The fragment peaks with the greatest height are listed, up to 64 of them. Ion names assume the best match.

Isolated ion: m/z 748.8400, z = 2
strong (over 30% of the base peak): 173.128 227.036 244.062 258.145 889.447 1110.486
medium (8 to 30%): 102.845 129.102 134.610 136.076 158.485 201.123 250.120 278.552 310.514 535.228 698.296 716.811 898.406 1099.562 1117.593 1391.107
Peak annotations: 535.228 = y6, 698.296 = y7 +Y, 898.406 = y9 +SL, 1110.486 = y11 +PD, 201.123 = b2 +SI, 258.145 = b3 +G, 129.102 = y1-18, 173.128 = a2, 136.076 = immonium Y
Likeliest peptide: SIGEPDSLYGC(+57.02)GGGK
How sure: strong, 90%
Formula: C62H97N17O24S
Matched intensity: 50%
Cleavages seen: 6 of 14
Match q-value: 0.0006
Taxon: Homo sapiens
Precursor neutral mass: 1495.665 Da

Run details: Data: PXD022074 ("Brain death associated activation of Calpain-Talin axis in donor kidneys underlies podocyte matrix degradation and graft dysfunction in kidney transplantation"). Sample species: Homo sapiens. Experimental condition: run type: fraction series; material: kidney cortex biopsy, pooled; fraction: gel slice 03. Digestion of the proteins employed trypsin. Instrument: Q Exactive HF.